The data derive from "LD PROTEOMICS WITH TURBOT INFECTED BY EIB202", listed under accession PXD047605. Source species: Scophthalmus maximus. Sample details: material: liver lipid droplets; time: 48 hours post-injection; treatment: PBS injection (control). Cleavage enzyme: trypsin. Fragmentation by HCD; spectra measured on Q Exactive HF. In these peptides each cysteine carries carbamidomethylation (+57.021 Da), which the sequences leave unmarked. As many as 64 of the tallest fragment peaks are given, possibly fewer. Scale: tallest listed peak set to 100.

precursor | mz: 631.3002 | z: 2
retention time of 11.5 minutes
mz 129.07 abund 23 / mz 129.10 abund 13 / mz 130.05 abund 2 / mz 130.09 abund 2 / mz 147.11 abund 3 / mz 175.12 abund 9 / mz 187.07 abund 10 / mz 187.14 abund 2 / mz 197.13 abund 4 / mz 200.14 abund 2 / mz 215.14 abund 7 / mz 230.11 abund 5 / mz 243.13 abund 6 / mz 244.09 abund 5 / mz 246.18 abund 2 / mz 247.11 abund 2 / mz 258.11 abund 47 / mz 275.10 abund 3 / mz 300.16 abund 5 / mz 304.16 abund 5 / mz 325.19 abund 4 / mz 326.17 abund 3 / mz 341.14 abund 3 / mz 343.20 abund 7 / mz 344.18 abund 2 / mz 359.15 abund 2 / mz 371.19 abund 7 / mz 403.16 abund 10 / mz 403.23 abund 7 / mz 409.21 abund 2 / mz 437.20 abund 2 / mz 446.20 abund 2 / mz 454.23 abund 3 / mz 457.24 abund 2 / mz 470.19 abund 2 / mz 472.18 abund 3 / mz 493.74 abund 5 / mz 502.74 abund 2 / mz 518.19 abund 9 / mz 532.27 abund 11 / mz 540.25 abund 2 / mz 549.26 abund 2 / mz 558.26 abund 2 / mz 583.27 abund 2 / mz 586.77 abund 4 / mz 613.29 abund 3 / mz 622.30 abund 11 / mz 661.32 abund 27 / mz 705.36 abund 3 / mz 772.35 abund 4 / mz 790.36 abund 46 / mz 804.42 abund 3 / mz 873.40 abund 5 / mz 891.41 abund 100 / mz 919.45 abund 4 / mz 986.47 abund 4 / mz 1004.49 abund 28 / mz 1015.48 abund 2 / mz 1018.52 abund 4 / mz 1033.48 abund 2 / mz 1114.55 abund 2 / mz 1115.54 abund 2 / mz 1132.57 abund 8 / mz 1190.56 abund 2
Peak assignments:
129.07 → b2
175.12 → y1
187.07 → internal GE
187.14 → internal LT-28
197.13 → internal LT-18
215.14 → internal LT
230.11 → a3
243.13 → internal EL
258.11 → b3
300.16 → internal GEL
304.16 → y2
326.17 → internal ELT-18
343.20 → a4
344.18 → internal ELT
371.19 → b4
403.23 → y3
437.20 → y7-18(2+)
446.20 → y7(2+)
454.23 → b5-18
493.74 → y8-18(2+)
532.27 → y4
558.26 → y9-18(2+)
583.27 → b6-18
586.77 → y10-18(2+)
661.32 → y5
772.35 → y6-18
790.36 → y6
873.40 → y7-18
891.41 → y7
986.47 → y8-18
1004.49 → y8
1190.56 → y10
Rank 1: AGELTEEEVER
Match probability: 99%
Molecular formula: C51H84N14O23 | Explained intensity: 77% | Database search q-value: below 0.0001 | Neutral mass: 1260.586 Da | Stretches of unproven order: none
Another precursor seems to contribute: KNVDVMQEAVK [z=2] - y1 147.11, y2 246.18, y6 705.36, y8 919.45, b9 1015.48, y9 1018.52, y10 1132.57